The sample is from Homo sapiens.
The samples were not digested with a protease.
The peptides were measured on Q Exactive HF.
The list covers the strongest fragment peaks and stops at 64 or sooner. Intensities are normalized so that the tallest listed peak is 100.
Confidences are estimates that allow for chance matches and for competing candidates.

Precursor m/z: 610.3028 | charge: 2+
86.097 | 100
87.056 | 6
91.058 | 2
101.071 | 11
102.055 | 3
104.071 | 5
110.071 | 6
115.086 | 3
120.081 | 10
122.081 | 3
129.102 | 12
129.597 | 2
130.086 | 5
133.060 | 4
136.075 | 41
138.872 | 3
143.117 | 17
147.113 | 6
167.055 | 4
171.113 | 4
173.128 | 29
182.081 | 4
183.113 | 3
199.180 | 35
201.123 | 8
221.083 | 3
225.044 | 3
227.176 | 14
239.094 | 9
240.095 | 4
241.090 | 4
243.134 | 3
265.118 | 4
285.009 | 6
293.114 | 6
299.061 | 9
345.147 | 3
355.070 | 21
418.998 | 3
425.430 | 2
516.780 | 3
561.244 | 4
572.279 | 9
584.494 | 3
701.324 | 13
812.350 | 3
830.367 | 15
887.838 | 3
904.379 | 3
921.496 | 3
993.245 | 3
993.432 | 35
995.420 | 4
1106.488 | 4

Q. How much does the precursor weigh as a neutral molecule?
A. 1218.591 Da, calculated as (m/z − 1.00728) × 2.

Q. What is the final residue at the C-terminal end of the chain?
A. Tyrosine (Y)

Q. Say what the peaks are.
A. y1 (182.08), y2 (345.15), y4 (572.28), y5 (701.32), y6 (830.37), y7 (993.43), b2 (227.18), y6-H2O (812.35), a2 (199.18), internal YE-CO (265.12), internal YE (293.11), imm. L/I (86.10), imm. E (102.06), imm. Y (136.08)

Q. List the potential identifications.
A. LLYEEARYY
Assignment confidence: 0.99
Not ruled out: none in contention

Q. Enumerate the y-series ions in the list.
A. y1, y2, y4, y5, y6 and y7.

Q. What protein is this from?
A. BTB/POZ domain-containing protein KCTD15 (KCTD15, Q96SI1), residues 133 to 141.